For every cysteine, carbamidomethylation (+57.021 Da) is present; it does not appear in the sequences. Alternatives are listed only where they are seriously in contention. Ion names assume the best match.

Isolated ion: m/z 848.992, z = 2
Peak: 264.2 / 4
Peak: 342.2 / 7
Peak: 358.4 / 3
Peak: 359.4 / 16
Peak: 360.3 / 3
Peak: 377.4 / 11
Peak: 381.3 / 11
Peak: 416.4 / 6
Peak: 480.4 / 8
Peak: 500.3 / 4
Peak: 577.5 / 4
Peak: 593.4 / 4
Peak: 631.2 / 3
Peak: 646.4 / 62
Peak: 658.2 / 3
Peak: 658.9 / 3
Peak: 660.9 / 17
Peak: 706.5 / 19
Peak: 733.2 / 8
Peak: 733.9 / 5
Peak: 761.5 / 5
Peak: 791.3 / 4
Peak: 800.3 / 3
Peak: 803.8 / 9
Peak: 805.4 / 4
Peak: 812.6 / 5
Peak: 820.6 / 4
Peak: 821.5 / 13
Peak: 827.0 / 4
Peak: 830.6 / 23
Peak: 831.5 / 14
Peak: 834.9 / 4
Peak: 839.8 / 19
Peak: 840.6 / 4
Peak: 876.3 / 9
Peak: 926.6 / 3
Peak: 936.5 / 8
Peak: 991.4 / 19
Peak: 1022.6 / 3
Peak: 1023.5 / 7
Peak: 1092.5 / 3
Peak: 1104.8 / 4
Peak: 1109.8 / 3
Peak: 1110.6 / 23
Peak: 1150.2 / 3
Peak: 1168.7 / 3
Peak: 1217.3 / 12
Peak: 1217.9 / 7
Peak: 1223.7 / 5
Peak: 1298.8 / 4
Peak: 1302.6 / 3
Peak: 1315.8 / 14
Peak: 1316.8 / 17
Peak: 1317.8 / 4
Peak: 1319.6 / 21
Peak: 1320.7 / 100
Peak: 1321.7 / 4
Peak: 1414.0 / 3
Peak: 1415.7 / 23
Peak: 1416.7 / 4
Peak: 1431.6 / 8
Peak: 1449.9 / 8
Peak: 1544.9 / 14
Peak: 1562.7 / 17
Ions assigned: y_12 at 1320.7, a_6 at 646.4, y_10 at 1110.6, b_13 at 1415.7, parent-H2O(2+) at 839.8, b_9 at 991.4, y_6 at 706.5, y_14 at 1562.7, y_12(2+) at 660.9, b_12 at 1316.8, b_3-H2O at 359.4, b_14 at 1544.9, y_7 at 821.5, b_3 at 377.4, y_3 at 381.3, b_8 at 876.3, y_13 at 1449.9, y_8 at 936.5, y_4 at 480.4, y_9 at 1023.5, b_7 at 761.5, y_11 at 1223.7, b_12 M+1 at 1317.8, b_12-H2O at 1298.8, y_12 M+1 at 1321.7, y_2-H2O at 264.2, y_5 at 593.4, b_13 M+1 at 1416.7, y_10-H2O at 1092.5
Candidates: {"K[Label:13C(6)]LEPISSDDLLVVEK[Label:13C(6)]": "very high"}
Modifications: a heavy SILAC label on K1 and a heavy SILAC label on K15
Elemental formula: C63[13C]12H129N17O26
Theoretical neutral mass: 1695.9697 Da
Intensity explained: 68%
Backbone bonds with an ion: 14 of 14
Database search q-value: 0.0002
Source protein: Myoferlin (Myof, Q69ZN7)
Taxon: Mus musculus
Precursor neutral mass: 1695.969 Da
Order not shown by the fragments: none

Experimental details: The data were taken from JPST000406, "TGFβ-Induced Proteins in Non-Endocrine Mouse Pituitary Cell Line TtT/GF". Species sampled: Mus musculus. Proteins were subjected to digestion with trypsin. Mass spectrometer used: LTQ Orbitrap. Fragment masses are of low resolution, good to about 0.5 m/z.